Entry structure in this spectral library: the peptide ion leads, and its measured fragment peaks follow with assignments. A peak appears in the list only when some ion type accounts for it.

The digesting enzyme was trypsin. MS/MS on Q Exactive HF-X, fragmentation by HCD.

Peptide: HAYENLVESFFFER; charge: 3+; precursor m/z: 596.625
102.057 98 imm. E
110.073 113 imm. H
120.082 549 imm. F
136.077 41 imm. Y
175.121 253 y1
181.110 22 a2
185.167 49 internal-LV-CO
201.127 39 internal-VE-CO
207.116 73 internal-AY-CO
209.106 148 b2
213.162 43 internal-LV
229.121 67 internal-VE
235.112 38 internal-AY
267.153 65 internal-FF-CO
277.120 34 internal-FE
287.139 33 y2-NH3
295.149 41 internal-FF
299.657 23 y4^2
304.166 70 y2
308.135 58 b5^2
354.161 47 b3-H2O
364.153 30 internal-AYE
364.676 78 b6^2
372.170 91 b3
414.211 37 b7^2
434.213 59 y3-NH3
451.236 249 y3
501.216 110 b4
520.244 33 internal-YENL
587.260 36 a5
598.308 523 y4
615.260 801 b5
700.351 182 a6
711.323 95 b6-NH3
728.345 999 b6
745.379 219 y5
799.421 30 a7
810.392 42 b7-NH3
827.413 124 b7
832.410 547 y6
943.444 176 y7-H2O
956.456 38 b8
961.452 881 y7
1025.483 58 b9-H2O
1043.491 30 b9
1060.522 137 y8
Confidence: 0.99

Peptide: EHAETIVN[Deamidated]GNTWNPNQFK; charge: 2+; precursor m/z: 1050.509
110.073 73 imm. H
129.104 60 y1-H2O
130.088 29 y1-NH3
147.114 53 y1
209.106 35 internal-HA
212.105 59 internal-NP
239.117 47 a2
249.101 427 b2-H2O
267.112 833 b2
294.185 170 y2
302.138 44 internal-AET
320.139 228 b3-H2O
338.150 573 b3
340.166 128 internal-PNQ
404.233 27 y3-H2O
405.221 51 y3-NH3
422.246 78 y3
439.199 57 a4
449.183 266 b4-H2O
454.209 37 internal-NPNQ
467.194 351 b4
487.235 51 internal-PNQF
536.288 62 y4
540.247 33 a5
550.232 467 b5-H2O
568.244 431 b5
616.317 129 y5-NH3
633.344 999 y5
653.335 92 a6
663.318 584 b6-H2O
681.328 481 b6
730.355 65 y6-NH3
747.388 348 y6
762.389 204 b7-H2O
780.399 523 b7
877.418 53 b8-H2O
895.427 147 b8
933.472 110 y7
952.444 48 b9
977.469 27 y17-NH3^2
985.985 50 y17^2
986.486 97 y17^2 iso1
1034.514 129 y8
1041.501 135 precursor-H2O^2
1042.000 286 precursor-NH3^2
1066.497 55 b10
1148.562 68 y9
1205.584 315 y10
1302.608 28 y11-H2O
1303.591 104 y11-NH3
1320.615 785 y11
1335.610 42 b12-H2O
1353.630 54 b12
1401.670 30 y12-H2O
1419.683 522 y12
1449.668 66 b13-H2O
1450.675 70 b13-H2O iso1
1467.670 136 b13
1515.739 26 y13-NH3
1532.775 113 y13
1533.771 126 y13 iso1
1633.813 116 y14
1634.814 132 y14 iso1
1762.868 57 y15
1833.915 94 y16
Confidence: 0.99

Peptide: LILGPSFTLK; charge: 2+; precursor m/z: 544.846
120.082 68 imm. F
129.104 54 y1-H2O
130.088 18 y1-NH3
143.120 16 internal-LG-CO
147.115 42 y1
157.099 15 internal-PS-CO
167.084 30 internal-PS-H2O
171.115 28 internal-LG
185.095 34 internal-PS
199.183 999 a2
227.178 423 b2
260.201 16 y2
284.201 28 internal-ILG
340.262 17 b3
346.707 110 y6^2
361.249 64 y3
431.759 11 y8^2
433.214 14 internal-PSFT
508.320 31 y4
692.406 171 y6
731.416 21 y7-H2O
749.428 403 y7
844.510 34 y8-H2O
845.485 12 y8-NH3
862.513 678 y8
975.596 29 y9
Confidence: 0.99